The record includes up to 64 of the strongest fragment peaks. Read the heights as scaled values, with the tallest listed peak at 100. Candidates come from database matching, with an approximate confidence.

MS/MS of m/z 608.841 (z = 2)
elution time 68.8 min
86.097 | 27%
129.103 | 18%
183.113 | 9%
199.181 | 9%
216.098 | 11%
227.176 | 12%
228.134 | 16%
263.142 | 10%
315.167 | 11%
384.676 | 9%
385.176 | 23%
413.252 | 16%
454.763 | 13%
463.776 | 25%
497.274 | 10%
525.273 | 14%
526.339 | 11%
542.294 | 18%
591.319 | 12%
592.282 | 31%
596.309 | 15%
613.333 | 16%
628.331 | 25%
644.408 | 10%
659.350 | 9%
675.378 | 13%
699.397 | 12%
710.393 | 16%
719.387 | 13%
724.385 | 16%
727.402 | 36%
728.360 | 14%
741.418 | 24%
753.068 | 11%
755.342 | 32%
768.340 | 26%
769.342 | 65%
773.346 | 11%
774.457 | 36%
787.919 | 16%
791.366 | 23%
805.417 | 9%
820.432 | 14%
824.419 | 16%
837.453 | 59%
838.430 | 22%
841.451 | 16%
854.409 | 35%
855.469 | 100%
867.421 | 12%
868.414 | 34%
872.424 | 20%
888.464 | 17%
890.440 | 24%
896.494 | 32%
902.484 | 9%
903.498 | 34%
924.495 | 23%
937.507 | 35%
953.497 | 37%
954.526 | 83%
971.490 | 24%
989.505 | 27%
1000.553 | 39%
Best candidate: LNTNVAKNVIM
Estimated confidence: 99%
Formula: C52H93N15O16S
Monoisotopic mass: 1215.6645 Da
Bonds covered: 7 of 10
Termini: one end was not made by the enzyme
Interpreted peaks:
y2	263.142
y6	675.378
y7	774.457
b2	228.134
b5	542.294
b6	613.333
b7	741.418
b8	855.469
b9	954.526
b5-NH3	525.273
b6-NH3	596.309
b7-NH3	724.385
b8-H2O	837.453
b8-NH3	838.430
b9-NH3	937.507
internal TNV	315.167
internal NVAK	413.252
imm. L/I	86.097

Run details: The sample was sourced from Mus musculus. The sample: strain: CBB6F1; material: mandible (dentary); genotype: wild type; treatment: post-mortem at 21 °C; time: 24 h post-mortem. The enzyme used for digestion was trypsin. Instrument used: Q Exactive.